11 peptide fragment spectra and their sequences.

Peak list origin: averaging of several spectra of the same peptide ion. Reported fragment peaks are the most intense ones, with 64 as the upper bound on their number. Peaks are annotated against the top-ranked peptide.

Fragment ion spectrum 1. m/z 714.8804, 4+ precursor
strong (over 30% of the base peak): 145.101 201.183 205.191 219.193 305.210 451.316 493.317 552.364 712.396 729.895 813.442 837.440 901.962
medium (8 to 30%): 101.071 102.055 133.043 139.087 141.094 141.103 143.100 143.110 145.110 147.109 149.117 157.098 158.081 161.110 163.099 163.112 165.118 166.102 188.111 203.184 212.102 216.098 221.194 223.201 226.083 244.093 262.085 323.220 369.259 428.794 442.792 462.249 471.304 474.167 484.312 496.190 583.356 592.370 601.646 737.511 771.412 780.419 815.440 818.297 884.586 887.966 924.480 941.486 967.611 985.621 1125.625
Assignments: 101.07 (Q immonium); 102.06 (E immonium); 133.04 (C(cam) immonium); 216.10 (internal TN); 226.08 (internal NE-H2O); 244.09 (internal NE); 262.09 (internal TC[Carbamidomethyl]); 305.21 (intact tag); 369.26 (b1(2+)); 442.79 (b2(2+)); 451.32 (y1); 462.25 (y5-H2O(2+)); 474.17 (internal PTC[Carbamidomethyl]D); 484.31 (b3-H2O(2+)); 493.32 (b3(2+)); 552.36 (y2); 583.36 (b5-H2O(2+)); 592.37 (b5(2+)); 712.40 (y3); 729.90 (b7(2+)); 737.51 (b1); 771.41 (b8-H2O(2+)); 780.42 (b8(2+)); 813.44 (y4); 837.44 (b9(2+)); 884.59 (b2); 901.96 (b10(2+)); 924.48 (y5-NH3); 967.61 (b3-H2O); 985.62 (b3)
Possible identities: {"[iTRAQ8plex]-K[iTRAQ8plex]FTPTC[Carbamidomethyl]DTNEIQTC[Carbamidomethyl]TK[iTRAQ8plex]": "99%"}
Calculated mass: 2855.4925 Da
Organism: Escherichia coli

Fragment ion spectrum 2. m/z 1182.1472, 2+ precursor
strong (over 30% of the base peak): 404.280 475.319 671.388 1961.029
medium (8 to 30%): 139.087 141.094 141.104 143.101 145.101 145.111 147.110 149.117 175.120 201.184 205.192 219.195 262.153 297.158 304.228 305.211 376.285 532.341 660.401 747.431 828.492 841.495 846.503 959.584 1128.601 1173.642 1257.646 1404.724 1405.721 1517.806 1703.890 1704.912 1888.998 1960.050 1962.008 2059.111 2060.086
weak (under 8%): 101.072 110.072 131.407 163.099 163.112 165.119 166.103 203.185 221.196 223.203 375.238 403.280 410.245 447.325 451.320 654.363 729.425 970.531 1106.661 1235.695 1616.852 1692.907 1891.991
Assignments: 101.07 (Q immonium); 175.12 (y1); 262.15 (y2); 297.16 (internal PAQ); 305.21 (intact tag); 375.24 (y3); 376.29 (a1); 404.28 (b1); 410.25 (internal LPAQ); 447.33 (a2); 475.32 (b2); 532.34 (b3); 654.36 (y6-NH3); 660.40 (b4); 671.39 (y6); 729.43 (b5-H2O); 747.43 (b5); 828.49 (b6-H2O); 841.50 (y8); 846.50 (b6); 959.58 (b7); 970.53 (y9); 1106.66 (b8); 1128.60 (y11); 1173.64 (prec-NH3(2+)); 1235.70 (b9); 1257.65 (y12); 1404.72 (y13); 1405.72 (y13+i); 1517.81 (y14); 1616.85 (y15); 1692.91 (b14); 1703.89 (y16); 1704.91 (y16+i); 1889.00 (y18); 1960.05 (y19); 1961.03 (y19+i); 1962.01 (y19+2i)
Possible identities: {"[iTRAQ8plex]-VAGQSVIFEGTEGLPAQISR": "99%"}
Calculated mass: 2362.2799 Da
Organism: Escherichia coli

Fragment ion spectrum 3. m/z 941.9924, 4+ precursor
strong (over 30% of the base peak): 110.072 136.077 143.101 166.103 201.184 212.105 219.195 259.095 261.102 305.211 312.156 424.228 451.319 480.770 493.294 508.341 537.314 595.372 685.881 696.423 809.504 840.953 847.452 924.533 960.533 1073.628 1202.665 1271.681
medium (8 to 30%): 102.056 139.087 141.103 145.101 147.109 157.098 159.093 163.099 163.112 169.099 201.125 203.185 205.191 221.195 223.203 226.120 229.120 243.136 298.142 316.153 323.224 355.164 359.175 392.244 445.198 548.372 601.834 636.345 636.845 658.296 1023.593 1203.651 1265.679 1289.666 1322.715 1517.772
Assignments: 102.06 (E immonium); 136.08 (Y immonium); 141.10 (internal AP-CO); 169.10 (internal AP); 201.13 (internal VE-CO); 212.11 (internal PN); 226.12 (internal PQ); 229.12 (internal VE); 243.14 (internal EI); 298.14 (internal ESV-H2O); 305.21 (intact tag); 316.15 (internal ESV); 355.16 (internal PQE); 359.18 (internal PNF); 392.24 (b1); 445.20 (internal ESVE); 451.32 (y1); 493.29 (b2); 508.34 (y2); 595.37 (y3); 696.42 (y4); 809.50 (y5); 840.95 (y14(2+)); 847.45 (b5); 924.53 (y6); 960.53 (b6); 1023.59 (y7); 1073.63 (b7); 1202.67 (b8); 1203.65 (b8+i); 1265.68 (y10); 1271.68 (b9-H2O); 1289.67 (b9); 1322.72 (y11); 1517.77 (b11)
Possible identities: {"[iTRAQ8plex]-STPQEIIESVEYGIYAPNFGGGQVDITSGK[iTRAQ8plex]": "99%"}
Calculated mass: 3763.9406 Da
Organism: Escherichia coli

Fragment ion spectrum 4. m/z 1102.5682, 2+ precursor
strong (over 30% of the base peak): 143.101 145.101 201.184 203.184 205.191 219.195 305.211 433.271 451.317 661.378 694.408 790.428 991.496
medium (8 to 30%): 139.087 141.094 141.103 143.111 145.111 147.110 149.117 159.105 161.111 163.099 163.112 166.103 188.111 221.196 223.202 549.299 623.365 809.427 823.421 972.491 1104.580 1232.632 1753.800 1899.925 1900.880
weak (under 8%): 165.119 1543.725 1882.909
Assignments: 305.21 (intact tag); 433.27 (b1); 451.32 (y1); 623.37 (y3); 661.38 (b3); 694.41 (y4); 790.43 (b4); 809.43 (y5); 972.49 (y6); 991.50 (b6); 1104.58 (b7); 1232.63 (b8); 1753.80 (b13)
Possible identities: {"[iTRAQ8plex]-QDIESNLQYDAGDK[iTRAQ8plex]": "99%"}
Calculated mass: 2203.1218 Da
Organism: Escherichia coli

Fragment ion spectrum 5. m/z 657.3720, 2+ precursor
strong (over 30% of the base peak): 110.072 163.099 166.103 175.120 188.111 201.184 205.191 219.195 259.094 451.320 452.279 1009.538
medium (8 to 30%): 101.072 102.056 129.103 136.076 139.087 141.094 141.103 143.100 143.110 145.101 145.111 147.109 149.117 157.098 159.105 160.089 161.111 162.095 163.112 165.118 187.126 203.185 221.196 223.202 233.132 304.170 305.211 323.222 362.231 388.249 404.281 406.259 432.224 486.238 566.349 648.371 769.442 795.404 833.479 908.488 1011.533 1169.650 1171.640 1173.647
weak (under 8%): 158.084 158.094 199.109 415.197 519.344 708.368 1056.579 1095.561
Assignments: 102.06 (E immonium); 136.08 (Y immonium); 158.09 (y1-NH3); 175.12 (y1); 305.21 (intact tag); 406.26 (b1); 415.20 (y4-NH3); 432.22 (y4); 519.34 (b2); 648.37 (prec-H2O(2+)); 708.37 (y6); 769.44 (b4); 795.40 (y7); 908.49 (y8)
Possible identities: {"[iTRAQ8plex]-TLSYLGAER": "90%"}
Calculated mass: 1312.7294 Da
Organism: Escherichia coli

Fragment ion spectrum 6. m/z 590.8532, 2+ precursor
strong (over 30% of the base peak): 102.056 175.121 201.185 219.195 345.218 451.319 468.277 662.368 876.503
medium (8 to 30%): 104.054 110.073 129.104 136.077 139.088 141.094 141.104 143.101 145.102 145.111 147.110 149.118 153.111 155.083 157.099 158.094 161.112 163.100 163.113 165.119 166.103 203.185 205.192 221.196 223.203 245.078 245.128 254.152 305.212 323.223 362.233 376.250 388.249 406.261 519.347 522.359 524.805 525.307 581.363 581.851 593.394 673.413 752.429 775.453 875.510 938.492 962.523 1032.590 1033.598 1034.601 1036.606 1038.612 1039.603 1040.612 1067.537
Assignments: 158.09 (y1-NH3); 175.12 (y1); 245.13 (y2-NH3); 305.21 (intact tag); 406.26 (b1); 519.35 (b2); 581.85 (prec-H2O(2+)); 662.37 (y6); 673.41 (b4); 775.45 (y7)
Possible identities: {"[iTRAQ8plex]-TLPGVFSR": "99%"}
Calculated mass: 1179.6919 Da
Organism: Escherichia coli

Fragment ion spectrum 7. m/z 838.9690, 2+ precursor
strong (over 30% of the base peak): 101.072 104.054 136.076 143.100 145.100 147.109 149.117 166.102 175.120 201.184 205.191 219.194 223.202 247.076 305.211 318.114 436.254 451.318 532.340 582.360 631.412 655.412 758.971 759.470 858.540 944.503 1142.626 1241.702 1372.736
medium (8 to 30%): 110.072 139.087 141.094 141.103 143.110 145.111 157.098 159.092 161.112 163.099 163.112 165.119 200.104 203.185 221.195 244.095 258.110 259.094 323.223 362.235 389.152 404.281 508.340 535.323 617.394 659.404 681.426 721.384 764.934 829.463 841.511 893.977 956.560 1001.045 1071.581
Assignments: 101.07 (Q immonium); 104.05 (M immonium); 175.12 (y1); 305.21 (intact tag); 436.25 (b1); 535.32 (b2); 721.38 (b4); 956.56 (y8); 1071.58 (y9); 1142.63 (y10); 1241.70 (y11); 1372.74 (b10-NH3)
Possible identities: {"[iTRAQ8plex]-MVADQVEQAILR": "90%"}
Calculated mass: 1675.9234 Da
Organism: Escherichia coli

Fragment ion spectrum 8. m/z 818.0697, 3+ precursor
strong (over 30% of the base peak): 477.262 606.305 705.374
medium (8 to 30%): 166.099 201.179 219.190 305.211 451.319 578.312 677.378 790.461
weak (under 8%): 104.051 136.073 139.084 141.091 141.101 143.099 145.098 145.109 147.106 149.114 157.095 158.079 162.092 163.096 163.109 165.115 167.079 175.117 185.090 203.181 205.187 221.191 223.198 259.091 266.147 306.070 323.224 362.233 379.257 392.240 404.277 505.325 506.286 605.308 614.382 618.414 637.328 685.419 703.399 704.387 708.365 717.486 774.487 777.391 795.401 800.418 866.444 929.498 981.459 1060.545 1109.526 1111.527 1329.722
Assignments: 104.05 (M immonium); 136.07 (Y immonium); 305.21 (intact tag); 392.24 (b1); 451.32 (y1); 506.29 (b2); 614.38 (y2); 637.33 (b3); 685.42 (y3); 708.37 (b4); 777.39 (b5-H2O); 795.40 (b5); 866.44 (b6); 929.50 (y5); 981.46 (b7); 1060.55 (y6); 1109.53 (b8)
Possible identities: {"[iTRAQ8plex]-SNMASADQPSVMDEAYK[iTRAQ8plex]": "90%"}
Calculated mass: 2451.1871 Da
Organism: Escherichia coli

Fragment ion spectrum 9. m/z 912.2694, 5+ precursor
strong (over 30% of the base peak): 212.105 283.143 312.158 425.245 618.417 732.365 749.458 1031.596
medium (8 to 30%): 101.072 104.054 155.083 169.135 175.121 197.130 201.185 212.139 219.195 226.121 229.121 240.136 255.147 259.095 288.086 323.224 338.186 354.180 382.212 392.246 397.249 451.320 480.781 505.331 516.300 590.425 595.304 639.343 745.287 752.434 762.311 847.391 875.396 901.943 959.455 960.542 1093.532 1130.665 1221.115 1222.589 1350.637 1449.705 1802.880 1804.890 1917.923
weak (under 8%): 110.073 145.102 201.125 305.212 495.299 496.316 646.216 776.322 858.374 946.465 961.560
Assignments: 101.07 (Q immonium); 104.05 (M immonium); 110.07 (H immonium); 155.08 (internal PG); 169.14 (internal PV-CO); 175.12 (y1); 197.13 (internal PV); 201.13 (internal DL-CO); 212.11 (internal PGG); 226.12 (internal PQ); 229.12 (internal DL); 283.14 (internal PGGA); 305.21 (intact tag); 312.16 (internal PVD); 338.19 (y2); 354.18 (internal PQQ); 382.21 (internal PGGAV); 392.25 (b1); 425.25 (internal LPVD); 495.30 (internal PGGAVI); 505.33 (b2); 590.43 (a3); 595.30 (y4); 618.42 (b3); 639.34 (internal PVDLVD); 732.37 (y5); 749.46 (b4); 847.39 (y6); 901.94 (y14(2+)); 946.47 (y7); 959.46 (y15(2+)); 1031.60 (b8); 1093.53 (y8); 1130.67 (b9); 1221.12 (y20(2+)); 1222.59 (y9); 1350.64 (y10); 1449.71 (y11); 1802.88 (y14); 1917.92 (y15)
Possible identities: {"[iTRAQ8plex]-SLLMPGGAVINGDFNNVLPVDLVDPQQVQEFVDHAWYR": "99%"}
Calculated mass: 4556.3105 Da
Organism: Escherichia coli

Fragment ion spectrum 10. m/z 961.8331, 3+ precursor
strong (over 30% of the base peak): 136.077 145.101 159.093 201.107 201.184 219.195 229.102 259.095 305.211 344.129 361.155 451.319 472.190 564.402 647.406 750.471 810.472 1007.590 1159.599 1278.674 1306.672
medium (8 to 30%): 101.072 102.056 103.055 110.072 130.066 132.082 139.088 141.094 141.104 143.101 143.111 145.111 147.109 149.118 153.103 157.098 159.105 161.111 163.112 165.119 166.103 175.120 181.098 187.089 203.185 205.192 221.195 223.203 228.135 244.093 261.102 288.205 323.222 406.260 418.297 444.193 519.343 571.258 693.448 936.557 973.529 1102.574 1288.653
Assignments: 101.07 (Q immonium); 102.06 (E immonium); 136.08 (Y immonium); 159.09 (W immonium); 305.21 (intact tag); 344.13 (internal PMD); 406.26 (b1); 444.19 (internal AWGE); 451.32 (y1); 472.19 (internal PMDQ); 519.34 (b2); 564.40 (y2); 571.26 (internal PMDQV); 647.41 (b3); 693.45 (y3); 750.47 (y4); 810.47 (b4); 936.56 (y5); 973.53 (b5); 1007.59 (y6); 1102.57 (b6); 1159.60 (b7); 1278.67 (a8); 1288.65 (b8-H2O); 1306.67 (b8)
Possible identities: {"[iTRAQ8plex]-TLQYYEGFPMDQVAWGEIK[iTRAQ8plex]": "99%"}
Calculated mass: 2882.4774 Da
Organism: Escherichia coli

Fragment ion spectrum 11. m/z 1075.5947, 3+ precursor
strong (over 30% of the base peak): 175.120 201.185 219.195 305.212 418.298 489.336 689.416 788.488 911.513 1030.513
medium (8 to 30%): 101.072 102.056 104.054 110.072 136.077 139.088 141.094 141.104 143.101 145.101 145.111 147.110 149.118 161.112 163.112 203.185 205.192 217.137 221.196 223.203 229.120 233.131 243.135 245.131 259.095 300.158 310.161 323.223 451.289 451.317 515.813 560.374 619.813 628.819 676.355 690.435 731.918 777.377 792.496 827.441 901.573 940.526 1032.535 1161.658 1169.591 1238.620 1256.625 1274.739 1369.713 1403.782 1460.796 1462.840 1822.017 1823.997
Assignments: 102.06 (E immonium); 104.05 (M immonium); 136.08 (Y immonium); 175.12 (y1); 217.14 (internal MI-CO); 229.12 (internal EV); 243.14 (internal LE); 245.13 (internal MI); 300.16 (internal AEV); 305.21 (intact tag); 418.30 (b1); 489.34 (b2); 560.37 (b3); 689.42 (b4); 731.92 (y11(2+)); 777.38 (y7); 788.49 (b5); 792.50 (internal PYVK[iTRAQ8plex]); 901.57 (b6); 911.51 (y14(2+)); 1030.51 (y10); 1161.66 (b8); 1274.74 (b9); 1403.78 (b10); 1462.84 (y11); 1822.02 (y14)
Possible identities: {"[iTRAQ8plex]-LAAEVLEMIEPYVK[iTRAQ8plex]PGVSTGELDR": "99%"}
Calculated mass: 3223.7624 Da
Organism: Escherichia coli

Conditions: The origin of the sample is Escherichia coli. Fragmentation | HCD.